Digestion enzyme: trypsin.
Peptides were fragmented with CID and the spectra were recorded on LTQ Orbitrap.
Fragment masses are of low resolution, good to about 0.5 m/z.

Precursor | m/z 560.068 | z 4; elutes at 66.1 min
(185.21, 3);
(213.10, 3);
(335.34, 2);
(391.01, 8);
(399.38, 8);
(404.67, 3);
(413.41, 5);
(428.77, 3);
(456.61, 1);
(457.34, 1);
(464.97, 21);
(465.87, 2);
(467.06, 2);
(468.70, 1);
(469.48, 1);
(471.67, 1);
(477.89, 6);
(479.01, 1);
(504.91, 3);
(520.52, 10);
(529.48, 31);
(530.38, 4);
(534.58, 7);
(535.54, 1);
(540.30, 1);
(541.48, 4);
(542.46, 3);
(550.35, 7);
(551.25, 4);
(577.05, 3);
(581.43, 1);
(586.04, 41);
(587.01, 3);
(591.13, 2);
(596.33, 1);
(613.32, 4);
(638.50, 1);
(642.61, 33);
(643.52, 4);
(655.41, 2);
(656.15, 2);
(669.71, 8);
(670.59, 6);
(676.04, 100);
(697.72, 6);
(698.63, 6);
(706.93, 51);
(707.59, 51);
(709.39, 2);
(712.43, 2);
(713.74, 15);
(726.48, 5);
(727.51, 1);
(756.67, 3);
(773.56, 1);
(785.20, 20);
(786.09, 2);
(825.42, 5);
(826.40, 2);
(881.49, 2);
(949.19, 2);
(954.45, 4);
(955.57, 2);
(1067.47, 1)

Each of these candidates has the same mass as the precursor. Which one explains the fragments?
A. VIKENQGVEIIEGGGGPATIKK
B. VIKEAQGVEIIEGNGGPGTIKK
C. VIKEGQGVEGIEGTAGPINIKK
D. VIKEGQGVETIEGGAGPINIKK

B fits best.

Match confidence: 99%
Peak identities: y20 3+ at 676.04; y14 2+ at 706.93; y12 2+ at 586.04; y13 2+ at 642.61; y11 2+ at 529.48; y10 2+ at 464.97; y16 2+ at 785.20; y21 3+ at 713.74; y11-H2O 2+ at 520.52; b10 2+ at 534.58; b9 2+ at 477.89; b8 2+ at 413.41; b7 at 726.48; b8 at 825.42; b9 at 954.45; b5 at 541.48; y15 2+ at 756.67; a2 at 185.21; b2 at 213.10; b11 2+ at 591.13; y19 2+ at 949.19; b8 iso1 at 826.40; b9 iso1 at 955.57; b7 iso1 at 727.51